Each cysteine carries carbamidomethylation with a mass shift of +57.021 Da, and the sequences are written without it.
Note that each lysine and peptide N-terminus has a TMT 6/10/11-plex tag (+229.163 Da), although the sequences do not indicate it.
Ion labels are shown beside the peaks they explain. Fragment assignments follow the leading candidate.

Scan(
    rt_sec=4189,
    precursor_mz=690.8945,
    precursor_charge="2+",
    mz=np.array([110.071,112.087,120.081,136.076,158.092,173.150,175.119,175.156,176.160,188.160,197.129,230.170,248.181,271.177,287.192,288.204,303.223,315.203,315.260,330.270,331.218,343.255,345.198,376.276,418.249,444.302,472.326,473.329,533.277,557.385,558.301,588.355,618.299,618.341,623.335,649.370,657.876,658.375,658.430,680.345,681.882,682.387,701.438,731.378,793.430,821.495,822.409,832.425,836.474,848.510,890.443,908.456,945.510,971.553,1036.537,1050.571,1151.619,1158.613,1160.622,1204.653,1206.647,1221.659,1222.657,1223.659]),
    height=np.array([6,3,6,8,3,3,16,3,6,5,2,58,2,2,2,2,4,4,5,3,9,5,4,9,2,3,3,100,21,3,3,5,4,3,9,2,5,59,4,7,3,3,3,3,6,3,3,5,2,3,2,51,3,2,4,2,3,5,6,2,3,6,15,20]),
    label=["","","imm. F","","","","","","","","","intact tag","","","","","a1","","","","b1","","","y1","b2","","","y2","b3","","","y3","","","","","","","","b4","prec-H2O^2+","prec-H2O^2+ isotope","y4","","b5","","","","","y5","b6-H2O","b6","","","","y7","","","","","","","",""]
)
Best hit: TSN(deam)FLDPK (prob. 99%)
Mods: deamidation on N3
Mass error: +3.1 ppm
Explained intensity: 53%
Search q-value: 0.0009
Protein: Photosystem II extrinsic protein O (psbO, P11472)
Residues: 181-188
Species: Synechococcus elongatus
Observed mass: 1379.774 Da

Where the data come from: Sample source (organism): Synechococcus elongatus PCC 7942 = FACHB-805. The study asks how the circadian clock controls glycogen metabolism in the cyanobacterium Synechococcus elongatus PCC 7942, focusing on rhythmic condensation of glycogen synthase GlgA. Cells collected at dawn and dusk were separated into insoluble pellet and soluble supernatant fractions, and their proteomes were compared by TMT-labelled quantitative proteomics. The proteins underwent trypsin digestion. Acquired on Orbitrap Fusion Lumos with HCD.